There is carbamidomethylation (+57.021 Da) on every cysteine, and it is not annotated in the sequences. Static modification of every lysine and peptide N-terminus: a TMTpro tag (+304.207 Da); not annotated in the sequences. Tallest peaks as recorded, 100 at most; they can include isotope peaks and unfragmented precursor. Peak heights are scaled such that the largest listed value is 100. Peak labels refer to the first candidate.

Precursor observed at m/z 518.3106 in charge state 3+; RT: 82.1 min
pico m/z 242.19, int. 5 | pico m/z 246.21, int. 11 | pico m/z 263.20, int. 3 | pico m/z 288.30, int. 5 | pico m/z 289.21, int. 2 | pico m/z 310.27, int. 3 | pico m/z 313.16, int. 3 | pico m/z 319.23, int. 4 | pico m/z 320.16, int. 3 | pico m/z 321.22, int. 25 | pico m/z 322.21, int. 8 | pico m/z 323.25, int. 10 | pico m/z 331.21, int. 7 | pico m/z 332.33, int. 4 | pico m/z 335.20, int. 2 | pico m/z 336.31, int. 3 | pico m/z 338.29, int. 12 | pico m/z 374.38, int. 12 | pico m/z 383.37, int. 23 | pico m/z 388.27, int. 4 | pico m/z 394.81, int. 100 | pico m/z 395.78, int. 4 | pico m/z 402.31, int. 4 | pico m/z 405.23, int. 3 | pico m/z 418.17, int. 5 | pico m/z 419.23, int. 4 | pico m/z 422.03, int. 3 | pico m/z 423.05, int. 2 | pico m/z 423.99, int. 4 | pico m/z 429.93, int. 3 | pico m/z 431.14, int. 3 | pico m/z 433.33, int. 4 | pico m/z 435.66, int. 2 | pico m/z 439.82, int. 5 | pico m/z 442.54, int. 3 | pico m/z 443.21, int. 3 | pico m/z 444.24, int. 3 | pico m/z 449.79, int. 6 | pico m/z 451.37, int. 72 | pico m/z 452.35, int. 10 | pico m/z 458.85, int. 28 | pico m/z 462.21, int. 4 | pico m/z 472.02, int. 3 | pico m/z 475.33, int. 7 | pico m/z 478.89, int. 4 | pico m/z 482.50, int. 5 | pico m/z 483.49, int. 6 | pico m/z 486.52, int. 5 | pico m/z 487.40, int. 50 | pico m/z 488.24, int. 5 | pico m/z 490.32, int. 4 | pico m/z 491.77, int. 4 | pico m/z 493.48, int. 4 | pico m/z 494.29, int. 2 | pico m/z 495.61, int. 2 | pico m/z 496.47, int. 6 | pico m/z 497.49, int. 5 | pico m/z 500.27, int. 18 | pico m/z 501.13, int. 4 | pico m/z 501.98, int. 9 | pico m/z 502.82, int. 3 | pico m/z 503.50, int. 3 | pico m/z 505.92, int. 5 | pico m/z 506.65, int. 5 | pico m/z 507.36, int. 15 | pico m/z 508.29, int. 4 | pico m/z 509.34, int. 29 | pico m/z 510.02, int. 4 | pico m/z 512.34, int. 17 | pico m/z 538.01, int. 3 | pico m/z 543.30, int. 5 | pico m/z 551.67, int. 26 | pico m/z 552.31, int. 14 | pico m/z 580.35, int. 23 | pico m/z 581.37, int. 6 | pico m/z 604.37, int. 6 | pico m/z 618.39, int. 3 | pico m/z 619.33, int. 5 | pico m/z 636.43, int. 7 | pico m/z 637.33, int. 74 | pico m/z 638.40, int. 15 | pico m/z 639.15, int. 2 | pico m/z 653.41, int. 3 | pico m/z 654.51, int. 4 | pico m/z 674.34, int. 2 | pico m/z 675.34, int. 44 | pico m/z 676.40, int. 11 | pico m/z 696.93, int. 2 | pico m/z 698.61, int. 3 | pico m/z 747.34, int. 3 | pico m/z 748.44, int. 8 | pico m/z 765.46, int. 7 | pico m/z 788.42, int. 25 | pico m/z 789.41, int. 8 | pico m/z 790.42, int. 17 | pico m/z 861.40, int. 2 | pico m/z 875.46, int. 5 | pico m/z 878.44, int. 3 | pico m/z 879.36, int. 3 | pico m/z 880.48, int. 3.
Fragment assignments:
451.37: y1 +K
580.35: y2 +E
637.33: y3 +G
765.46: y4 +Q
383.37: y4++
878.44: y5 +L
604.37: b3 +AVE
675.34: b4 +A
338.29: b4++
788.42: b5 +L
394.81: b5++
458.85: b6++ +Q
487.40: b7++ +G
551.67: b8++ +E
374.38: y4-H2O++
512.34: parent-H2O+++
452.35: y1 13C
581.37: y2 13C
638.40: y3 13C
676.40: b4 13C
789.41: b5 13C
Sequence: AVEALQGEK (confident)
Chemical formula: C56[13C]14H119N13[15N]4O21
Monoisotopic mass: 1551.9118 Da
Mass error: -1.1 ppm
Backbone bonds with an ion: 6 of 8
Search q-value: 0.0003
Protein: Mitotic checkpoint serine/threonine-protein kinase BUB1 beta (BUB1B, O60566)
Residues: 105-113
Organism: Homo sapiens

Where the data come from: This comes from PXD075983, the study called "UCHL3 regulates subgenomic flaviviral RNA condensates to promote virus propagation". This one is from Homo sapiens. Experimental condition: strain: HEK293; material: streptavidin pulldown of cell lysate; extract: biotinylated proteins (BASU proximity labelling, streptavidin enrichment); mixed conditions: ZIKV sfRNA-BoxB or control RNA motif, Zika virus or mock infection. The proteins underwent trypsin digestion. Note that the data were acquired on Q Exactive HF with CID fragmentation. The fragment scans are low resolution (about ±0.5 m/z).